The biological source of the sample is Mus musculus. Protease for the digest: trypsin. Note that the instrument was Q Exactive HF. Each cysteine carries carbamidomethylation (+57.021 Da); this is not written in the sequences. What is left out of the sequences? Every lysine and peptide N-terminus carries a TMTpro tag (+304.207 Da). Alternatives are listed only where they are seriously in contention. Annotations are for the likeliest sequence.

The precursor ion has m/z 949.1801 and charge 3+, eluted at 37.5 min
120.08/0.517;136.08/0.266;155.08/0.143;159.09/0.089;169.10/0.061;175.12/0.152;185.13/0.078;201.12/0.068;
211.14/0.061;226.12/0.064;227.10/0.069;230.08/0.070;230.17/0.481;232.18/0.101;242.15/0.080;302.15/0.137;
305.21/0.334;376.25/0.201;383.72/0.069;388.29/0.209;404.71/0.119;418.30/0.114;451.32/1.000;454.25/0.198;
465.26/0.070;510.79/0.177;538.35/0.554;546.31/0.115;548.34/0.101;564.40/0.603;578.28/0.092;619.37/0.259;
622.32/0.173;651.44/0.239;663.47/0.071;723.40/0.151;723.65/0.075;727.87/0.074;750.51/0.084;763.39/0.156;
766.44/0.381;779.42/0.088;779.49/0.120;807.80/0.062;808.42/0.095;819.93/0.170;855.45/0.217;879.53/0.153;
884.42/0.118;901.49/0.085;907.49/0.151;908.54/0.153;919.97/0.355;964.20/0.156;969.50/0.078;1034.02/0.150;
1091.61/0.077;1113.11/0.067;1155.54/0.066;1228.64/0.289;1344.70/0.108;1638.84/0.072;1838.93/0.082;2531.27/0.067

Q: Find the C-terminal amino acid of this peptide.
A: That is lysine (K).

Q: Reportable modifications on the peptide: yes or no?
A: None.

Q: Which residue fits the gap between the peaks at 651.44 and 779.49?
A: For a gap of 128.05, the match is glutamine (Q), with residue mass 128.06.

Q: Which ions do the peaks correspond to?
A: 451.32 -> y1, 538.35 -> y2, 120.08 -> Imm-F, 919.97 -> b14^2, 305.21 -> whole tag, 651.44 -> y3, 855.45 -> b13^2, 376.25 -> b1, 622.32 -> b3, 819.93 -> b12^2, 763.39 -> b11^2, 908.54 -> y5, 1034.02 -> b16^2, 779.49 -> y4, 884.42 -> b5, 578.28 -> b7^2, 1838.93 -> b14, 242.15 -> QL internal, 185.13 -> AL internal, 969.50 -> b15^2, 727.87 -> b10^2, 1638.84 -> b12, 201.12 -> LS internal, 1155.54 -> b7

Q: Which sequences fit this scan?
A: AMDFDRDVLSALAEVEQLSK
Probability: 99%
Alternatives: n/a

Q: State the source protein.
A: Laminin subunit beta-1 (Lamb1, P02469), residues 1444 to 1463.